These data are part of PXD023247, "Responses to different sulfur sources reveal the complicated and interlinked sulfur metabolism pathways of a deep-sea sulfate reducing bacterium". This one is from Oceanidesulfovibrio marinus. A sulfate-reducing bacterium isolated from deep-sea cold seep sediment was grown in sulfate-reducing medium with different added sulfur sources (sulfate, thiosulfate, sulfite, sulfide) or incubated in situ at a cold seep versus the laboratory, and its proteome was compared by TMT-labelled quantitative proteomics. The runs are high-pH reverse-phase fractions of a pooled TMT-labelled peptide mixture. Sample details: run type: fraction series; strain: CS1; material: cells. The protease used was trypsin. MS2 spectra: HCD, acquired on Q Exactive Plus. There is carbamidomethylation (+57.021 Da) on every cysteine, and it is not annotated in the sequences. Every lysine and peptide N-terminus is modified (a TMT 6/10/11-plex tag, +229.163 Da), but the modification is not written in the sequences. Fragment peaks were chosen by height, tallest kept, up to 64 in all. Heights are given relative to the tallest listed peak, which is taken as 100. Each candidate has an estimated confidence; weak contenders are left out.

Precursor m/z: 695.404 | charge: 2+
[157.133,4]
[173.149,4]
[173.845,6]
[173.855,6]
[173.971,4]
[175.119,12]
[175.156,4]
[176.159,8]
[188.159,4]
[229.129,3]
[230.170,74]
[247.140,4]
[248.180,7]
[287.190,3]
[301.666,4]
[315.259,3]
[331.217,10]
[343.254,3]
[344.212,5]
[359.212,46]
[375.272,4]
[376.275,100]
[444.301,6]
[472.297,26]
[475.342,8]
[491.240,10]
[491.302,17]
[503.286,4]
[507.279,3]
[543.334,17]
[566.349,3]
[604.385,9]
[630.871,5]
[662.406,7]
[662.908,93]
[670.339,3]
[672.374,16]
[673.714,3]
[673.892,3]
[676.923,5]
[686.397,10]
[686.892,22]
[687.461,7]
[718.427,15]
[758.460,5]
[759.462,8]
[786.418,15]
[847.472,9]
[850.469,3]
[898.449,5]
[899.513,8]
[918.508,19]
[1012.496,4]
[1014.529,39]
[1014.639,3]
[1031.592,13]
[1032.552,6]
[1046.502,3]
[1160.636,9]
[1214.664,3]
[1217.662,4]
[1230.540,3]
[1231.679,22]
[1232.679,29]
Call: ELAENIDK (confidence 99%)
Modified residues: only the fixed ones | Molecular formula: C55[13C]8H106N12[15N]2O20 | Intensity explained: 57% | Measured neutral mass: 1388.793 Da
Labelled peaks: 230.170 -> tag ion, 331.217 -> a1+, 359.212 -> b1+, 376.275 -> y1+, 444.301 -> a2+, 472.297 -> b2+, 491.302 -> y2+, 543.334 -> b3+, 604.385 -> y3+, 672.374 -> b4+, 686.397 -> precursor-H2O++, 686.892 -> precursor-NH3++, 718.427 -> y4+, 786.418 -> b5+, 847.472 -> y5+, 918.508 -> y6+, 1014.529 -> b7+, 1031.592 -> y7+